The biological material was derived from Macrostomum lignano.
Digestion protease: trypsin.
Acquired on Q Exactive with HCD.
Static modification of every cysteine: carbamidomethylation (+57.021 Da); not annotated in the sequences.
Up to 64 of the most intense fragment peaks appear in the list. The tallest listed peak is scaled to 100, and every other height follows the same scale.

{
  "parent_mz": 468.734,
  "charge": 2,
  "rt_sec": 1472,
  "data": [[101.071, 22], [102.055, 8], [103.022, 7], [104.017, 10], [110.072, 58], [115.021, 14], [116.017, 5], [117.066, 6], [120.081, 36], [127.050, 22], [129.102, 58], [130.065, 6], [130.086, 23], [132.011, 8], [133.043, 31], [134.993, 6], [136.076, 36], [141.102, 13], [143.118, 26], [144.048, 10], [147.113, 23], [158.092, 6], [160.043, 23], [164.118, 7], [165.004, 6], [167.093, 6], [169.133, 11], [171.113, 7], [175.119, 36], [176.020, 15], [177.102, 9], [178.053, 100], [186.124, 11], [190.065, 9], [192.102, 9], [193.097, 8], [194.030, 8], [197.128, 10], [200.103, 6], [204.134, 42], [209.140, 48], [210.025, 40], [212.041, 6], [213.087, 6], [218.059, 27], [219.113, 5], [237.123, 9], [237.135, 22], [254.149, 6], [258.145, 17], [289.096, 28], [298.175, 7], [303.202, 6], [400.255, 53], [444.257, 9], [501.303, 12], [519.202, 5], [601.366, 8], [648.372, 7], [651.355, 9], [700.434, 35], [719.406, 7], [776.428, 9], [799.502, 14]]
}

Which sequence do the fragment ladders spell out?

For the precursor at m/z 468.734 in charge state 2+, the neutral mass is 935.453 Da.

For the y series, read from the C-terminus and start from water plus a proton (19.018):
y1 147.113: +128.095 = K
y2 204.134: +57.021 = G
y3 303.202: +99.068 = V
y4 400.255: +97.053 = P
y5 501.303: +101.048 = T
y6 648.372: +147.069 = F
y7 719.406: +71.034 = A
y8 776.428: +57.022 = G
From the last y ion to the intact peptide (MH+): 160.03 = C(+57.02)

b ions in order from the N-terminus, measured from a proton (1.007):
b2 218.059: +217.052 = possibly C(+57.02) + G (order not shown)
b3 289.096: +71.037 = A

The match is the peptide CGAFTPVGK. Its calculated mass is 935.453 Da.

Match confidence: 99%
Fragment matches:
  120.081 immonium F
  129.102 y1-H2O
  130.086 y1-NH3
  133.043 a1
  147.113 y1
  186.124 y2-H2O
  190.065 a2
  204.134 y2
  218.059 b2
  254.149 internal PVG
  289.096 b3
  298.175 internal TPV
  303.202 y3
  400.255 y4
  501.303 y5
  519.202 b5-H2O
  648.372 y6
  719.406 y7
  776.428 y8